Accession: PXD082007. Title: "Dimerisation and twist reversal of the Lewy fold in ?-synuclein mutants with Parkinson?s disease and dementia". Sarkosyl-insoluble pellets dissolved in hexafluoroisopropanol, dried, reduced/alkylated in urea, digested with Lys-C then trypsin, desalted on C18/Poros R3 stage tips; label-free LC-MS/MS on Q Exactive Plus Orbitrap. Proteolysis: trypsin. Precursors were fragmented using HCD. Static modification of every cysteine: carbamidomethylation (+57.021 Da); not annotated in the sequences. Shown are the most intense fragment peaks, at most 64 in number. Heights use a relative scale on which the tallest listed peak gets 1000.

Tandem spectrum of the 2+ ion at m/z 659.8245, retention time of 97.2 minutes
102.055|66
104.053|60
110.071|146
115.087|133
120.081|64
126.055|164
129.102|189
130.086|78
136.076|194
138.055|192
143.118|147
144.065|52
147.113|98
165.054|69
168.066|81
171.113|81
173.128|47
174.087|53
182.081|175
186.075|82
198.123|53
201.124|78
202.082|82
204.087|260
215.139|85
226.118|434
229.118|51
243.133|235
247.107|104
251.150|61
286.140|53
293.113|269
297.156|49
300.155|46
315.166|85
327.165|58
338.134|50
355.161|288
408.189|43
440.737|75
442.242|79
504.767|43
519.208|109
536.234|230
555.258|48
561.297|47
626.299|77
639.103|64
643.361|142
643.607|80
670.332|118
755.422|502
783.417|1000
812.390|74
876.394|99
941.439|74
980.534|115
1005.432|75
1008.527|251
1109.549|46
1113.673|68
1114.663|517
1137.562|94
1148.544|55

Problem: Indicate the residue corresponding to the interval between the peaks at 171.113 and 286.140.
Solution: The distance between the peaks is 115.027, which fits the residue mass of aspartate (D), 115.027.

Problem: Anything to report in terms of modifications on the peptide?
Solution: No, none to report.

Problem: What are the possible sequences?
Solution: AVDRPMLPQEY (prob. 99%)

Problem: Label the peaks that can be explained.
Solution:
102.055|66 [E immonium]
104.053|60 [M immonium]
110.071|146 [unknown]
115.087|133 [unknown]
120.081|64 [unknown]
126.055|164 [unknown]
129.102|189 [unknown]
130.086|78 [unknown]
136.076|194 [Y immonium]
138.055|192 [unknown]
143.118|147 [a2]
144.065|52 [unknown]
147.113|98 [unknown]
165.054|69 [unknown]
168.066|81 [unknown]
171.113|81 [b2]
173.128|47 [unknown]
174.087|53 [unknown]
182.081|175 [y1]
186.075|82 [unknown]
198.123|53 [unknown]
201.124|78 [unknown]
202.082|82 [unknown]
204.087|260 [unknown]
215.139|85 [unknown]
226.118|434 [unknown]
229.118|51 [unknown]
243.133|235 [unknown]
247.107|104 [unknown]
251.150|61 [unknown]
286.140|53 [b3]
293.113|269 [y2-H2O]
297.156|49 [unknown]
300.155|46 [unknown]
315.166|85 [unknown]
327.165|58 [unknown]
338.134|50 [unknown]
355.161|288 [int(PQE)]
408.189|43 [unknown]
440.737|75 [b8²⁺]
442.242|79 [b4]
504.767|43 [b9²⁺]
519.208|109 [y4-NH3]
536.234|230 [y4]
555.258|48 [unknown]
561.297|47 [unknown]
626.299|77 [unknown]
639.103|64 [unknown]
643.361|142 [unknown]
643.607|80 [unknown]
670.332|118 [b6]
755.422|502 [a7]
783.417|1000 [b7]
812.390|74 [unknown]
876.394|99 [unknown]
941.439|74 [unknown]
980.534|115 [a9]
1005.432|75 [unknown]
1008.527|251 [b9]
1109.549|46 [unknown]
1113.673|68 [unknown]
1114.663|517 [unknown]
1137.562|94 [b10]
1148.544|55 [y9]

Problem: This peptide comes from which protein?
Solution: Arf-GAP with dual PH domain-containing protein 1 (ADAP1, O75689), residues 354 to 364.